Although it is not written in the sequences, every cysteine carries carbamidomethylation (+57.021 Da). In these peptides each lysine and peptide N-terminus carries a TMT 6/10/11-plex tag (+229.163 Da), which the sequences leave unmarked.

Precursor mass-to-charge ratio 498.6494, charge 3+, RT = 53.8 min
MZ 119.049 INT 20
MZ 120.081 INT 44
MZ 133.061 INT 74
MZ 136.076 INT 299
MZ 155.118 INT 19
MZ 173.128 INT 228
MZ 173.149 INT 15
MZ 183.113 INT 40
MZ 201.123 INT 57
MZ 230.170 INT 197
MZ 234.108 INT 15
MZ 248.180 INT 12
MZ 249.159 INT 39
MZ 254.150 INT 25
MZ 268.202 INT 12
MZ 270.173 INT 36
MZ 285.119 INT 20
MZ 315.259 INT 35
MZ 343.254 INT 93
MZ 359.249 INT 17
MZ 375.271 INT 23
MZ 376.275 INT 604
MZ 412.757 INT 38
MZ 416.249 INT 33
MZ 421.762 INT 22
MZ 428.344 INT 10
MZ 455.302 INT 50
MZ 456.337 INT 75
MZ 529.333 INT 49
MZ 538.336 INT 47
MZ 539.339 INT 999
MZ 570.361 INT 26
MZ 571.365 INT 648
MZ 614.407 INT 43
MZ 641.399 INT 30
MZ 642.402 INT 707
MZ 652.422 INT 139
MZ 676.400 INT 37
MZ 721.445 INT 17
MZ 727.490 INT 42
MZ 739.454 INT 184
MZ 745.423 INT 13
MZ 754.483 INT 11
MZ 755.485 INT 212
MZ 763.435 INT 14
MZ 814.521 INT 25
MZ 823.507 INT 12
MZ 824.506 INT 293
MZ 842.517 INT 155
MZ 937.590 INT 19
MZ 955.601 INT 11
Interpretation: QRLQSLYK
Probability correct: 0.90
Monoisotopic mass: 1492.9131 Da | Mass error: +8.8 ppm | Intensity explained: 48% | Measured neutral mass: 1492.926 Da
Fragment matches:
- 539.339: y2
- 376.275: y1
- 136.076: Y immonium
- 173.128: SL-28 internal
- 230.170: intact tag
- 739.454: y4
- 652.422: y3
- 201.123: SL internal
- 183.113: SL-18 internal
- 270.173: y2^2+
- 359.249: y1-17
- 721.445: y4-18

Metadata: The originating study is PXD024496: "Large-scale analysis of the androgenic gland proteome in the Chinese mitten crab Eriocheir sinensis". Species sampled: Eriocheir sinensis. Sample details: material: androgenic gland. Proteins were cut into peptides with trypsin. Instrument and fragmentation method: Q Exactive HF, HCD.